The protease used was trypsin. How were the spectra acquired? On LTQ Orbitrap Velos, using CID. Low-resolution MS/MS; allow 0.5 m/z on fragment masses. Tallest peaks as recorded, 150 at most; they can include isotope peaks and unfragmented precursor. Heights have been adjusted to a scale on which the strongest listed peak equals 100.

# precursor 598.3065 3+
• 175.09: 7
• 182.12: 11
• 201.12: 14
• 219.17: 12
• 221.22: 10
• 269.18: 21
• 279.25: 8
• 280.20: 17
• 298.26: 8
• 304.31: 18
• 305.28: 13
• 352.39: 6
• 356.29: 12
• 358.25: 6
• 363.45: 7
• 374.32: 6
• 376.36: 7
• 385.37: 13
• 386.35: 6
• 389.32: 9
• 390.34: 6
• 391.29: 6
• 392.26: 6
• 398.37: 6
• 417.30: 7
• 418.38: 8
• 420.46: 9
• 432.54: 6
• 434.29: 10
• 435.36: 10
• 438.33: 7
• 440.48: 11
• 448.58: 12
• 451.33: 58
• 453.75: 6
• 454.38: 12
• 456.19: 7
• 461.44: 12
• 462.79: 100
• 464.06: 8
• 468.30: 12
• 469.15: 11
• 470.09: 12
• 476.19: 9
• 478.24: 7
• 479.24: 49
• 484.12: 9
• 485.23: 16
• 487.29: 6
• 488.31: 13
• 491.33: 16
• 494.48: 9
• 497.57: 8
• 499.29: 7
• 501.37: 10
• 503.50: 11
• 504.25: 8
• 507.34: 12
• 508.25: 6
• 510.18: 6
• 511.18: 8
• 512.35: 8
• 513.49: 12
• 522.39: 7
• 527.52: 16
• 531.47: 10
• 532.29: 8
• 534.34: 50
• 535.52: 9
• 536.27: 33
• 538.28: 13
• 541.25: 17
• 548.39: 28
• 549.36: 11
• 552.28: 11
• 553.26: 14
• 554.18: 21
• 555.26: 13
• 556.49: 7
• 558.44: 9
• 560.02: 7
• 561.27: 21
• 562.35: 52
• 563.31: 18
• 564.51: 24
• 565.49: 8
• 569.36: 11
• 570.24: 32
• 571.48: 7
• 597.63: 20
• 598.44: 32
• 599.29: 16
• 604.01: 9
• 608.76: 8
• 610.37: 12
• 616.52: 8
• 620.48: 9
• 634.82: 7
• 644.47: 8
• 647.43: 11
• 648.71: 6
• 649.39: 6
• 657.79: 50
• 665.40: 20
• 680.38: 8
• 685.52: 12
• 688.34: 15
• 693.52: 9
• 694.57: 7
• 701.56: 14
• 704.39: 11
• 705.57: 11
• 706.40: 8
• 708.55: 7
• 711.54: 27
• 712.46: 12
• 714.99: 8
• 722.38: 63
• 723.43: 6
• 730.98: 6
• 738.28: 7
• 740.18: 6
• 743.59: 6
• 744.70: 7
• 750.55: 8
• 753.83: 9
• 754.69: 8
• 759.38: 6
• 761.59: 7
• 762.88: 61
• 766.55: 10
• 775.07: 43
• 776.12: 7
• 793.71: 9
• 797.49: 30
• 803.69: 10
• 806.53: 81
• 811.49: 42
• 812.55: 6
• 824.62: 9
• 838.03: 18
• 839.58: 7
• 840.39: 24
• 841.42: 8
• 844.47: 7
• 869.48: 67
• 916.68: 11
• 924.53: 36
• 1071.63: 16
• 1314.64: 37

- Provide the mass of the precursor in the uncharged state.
  By the relation M = (m/z − 1.00728) × 3, M is 1791.898 Da.

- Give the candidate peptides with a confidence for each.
  [+304.2054]-SAFSNLFGGEPLSY
Certainty: 99%

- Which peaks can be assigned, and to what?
  y1 at 182.12 | y2 at 269.18 | b1 at 392.26 | b6++ at 462.79 | y4 at 479.24 | b7++ at 536.27 | b3 at 610.37 | b10++ at 657.79 | y6 at 665.40 | y7 at 722.38 | y7 iso1 at 723.43 | b12++ at 762.88 | b13++ at 806.53 | b5 at 811.49 | b5 iso1 at 812.55 | y8 at 869.48 | b6 at 924.53 | b7 at 1071.63 | b10 at 1314.64

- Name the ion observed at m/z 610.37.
  m/z 610.37 represents b3, namely the first 3 residues (SAF), charge 1+.